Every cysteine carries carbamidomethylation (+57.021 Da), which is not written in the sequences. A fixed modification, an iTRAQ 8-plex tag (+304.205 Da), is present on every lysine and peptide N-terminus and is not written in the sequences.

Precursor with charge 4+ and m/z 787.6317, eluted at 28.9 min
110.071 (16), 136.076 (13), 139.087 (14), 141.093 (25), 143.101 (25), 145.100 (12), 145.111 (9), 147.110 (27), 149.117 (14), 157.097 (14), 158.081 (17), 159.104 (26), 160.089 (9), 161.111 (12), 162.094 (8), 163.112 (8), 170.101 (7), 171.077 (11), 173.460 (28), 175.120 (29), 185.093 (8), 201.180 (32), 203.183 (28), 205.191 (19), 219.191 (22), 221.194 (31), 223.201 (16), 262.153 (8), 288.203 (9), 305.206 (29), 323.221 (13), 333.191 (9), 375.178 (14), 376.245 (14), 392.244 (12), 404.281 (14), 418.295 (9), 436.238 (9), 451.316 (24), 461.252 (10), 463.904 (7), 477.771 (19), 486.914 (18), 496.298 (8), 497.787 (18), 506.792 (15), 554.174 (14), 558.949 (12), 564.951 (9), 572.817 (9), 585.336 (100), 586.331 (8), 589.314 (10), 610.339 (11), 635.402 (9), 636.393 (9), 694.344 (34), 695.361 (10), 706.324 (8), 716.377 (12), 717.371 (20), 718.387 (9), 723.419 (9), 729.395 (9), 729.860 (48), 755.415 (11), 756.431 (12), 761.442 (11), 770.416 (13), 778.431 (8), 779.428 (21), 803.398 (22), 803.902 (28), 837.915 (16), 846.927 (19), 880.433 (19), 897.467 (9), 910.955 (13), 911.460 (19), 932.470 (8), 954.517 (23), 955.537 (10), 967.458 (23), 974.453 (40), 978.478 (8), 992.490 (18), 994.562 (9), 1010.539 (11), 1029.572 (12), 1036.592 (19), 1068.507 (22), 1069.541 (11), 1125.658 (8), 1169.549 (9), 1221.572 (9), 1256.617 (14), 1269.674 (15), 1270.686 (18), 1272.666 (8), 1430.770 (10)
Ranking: {"SSAAHRQESEAFSQASTTSYQQQASR": 0.99}
Modified residues: only the fixed ones; Elemental formula: C122[13C]7H203N42[15N]O49; Mass error: +1.8 ppm; Cleavages seen: 17 of 25; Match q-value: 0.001; Stretches of unproven order: S2-E10
Labelled peaks: 110.07 (immonium H), 136.08 (immonium Y), 175.12 (y1), 262.15 (y2), 333.19 (y3), 392.24 (b1), 461.25 (y4), 486.91 (b11+++), 564.95 (b13+++), 589.31 (y5), 694.34 (b10++), 717.37 (y6), 729.86 (b11++), 803.40 (b12++), 803.90 (b12++ M+1), 837.92 (b13-H2O++), 846.93 (b13++), 880.43 (y7), 897.47 (b6-NH3), 910.96 (b14++), 911.46 (b14++ M+1), 967.46 (y8), 1068.51 (y9), 1169.55 (y10), 1256.62 (y11)

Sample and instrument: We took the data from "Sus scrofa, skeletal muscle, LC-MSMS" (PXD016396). The sample was prepared from Sus scrofa domesticus. The sample: run type: fraction series; strain: Duroc x Landrace x Large White crossbred; material: longissimus dorsi skeletal muscle; multiplexed diets: control (1.31% lysine), lysine deficiency (0.83% lysine), lysine rescue, pooled reference; fraction: 12. The protease here was trypsin. Run on Orbitrap Fusion, fragmented with HCD.